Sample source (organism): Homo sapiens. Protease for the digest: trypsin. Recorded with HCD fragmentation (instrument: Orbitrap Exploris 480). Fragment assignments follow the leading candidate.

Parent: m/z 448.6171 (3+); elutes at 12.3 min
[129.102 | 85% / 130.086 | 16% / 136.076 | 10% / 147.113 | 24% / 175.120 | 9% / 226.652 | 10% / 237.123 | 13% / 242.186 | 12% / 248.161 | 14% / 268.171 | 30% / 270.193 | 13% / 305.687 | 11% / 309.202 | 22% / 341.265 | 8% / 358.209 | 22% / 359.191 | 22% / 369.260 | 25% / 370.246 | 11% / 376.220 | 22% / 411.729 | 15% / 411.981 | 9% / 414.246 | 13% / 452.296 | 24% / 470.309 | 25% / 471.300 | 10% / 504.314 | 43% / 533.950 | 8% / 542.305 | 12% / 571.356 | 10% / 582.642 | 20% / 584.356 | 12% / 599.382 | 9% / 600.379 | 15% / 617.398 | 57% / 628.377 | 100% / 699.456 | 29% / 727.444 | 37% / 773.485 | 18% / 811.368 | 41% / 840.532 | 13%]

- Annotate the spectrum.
  129.10 = y1-H2O, 130.09 = y1-NH3, 147.11 = y1, 226.65 = b4-H2O^2+, 242.19 = internal-LK, 248.16 = y2, 270.19 = b2, 305.69 = b6-H2O^2+, 309.20 = y5^2+, 341.27 = a3, 358.21 = y3-H2O, 359.19 = y3-NH3, 369.26 = b3, 370.25 = internal-LKQ, 376.22 = y3, 452.30 = b4-H2O, 470.31 = b4, 504.31 = y4, 571.36 = b5, 599.38 = y5-H2O, 600.38 = a6, 617.40 = y5, 628.38 = b6, 699.46 = a7, 727.44 = b7, 773.49 = y7, 840.53 = b8

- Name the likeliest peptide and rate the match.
  RLVTTGVLKQTK
Probability: 99%

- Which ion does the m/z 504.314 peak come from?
  m/z 504.314: y4, the last 4 residues (KQTK), charge 1+.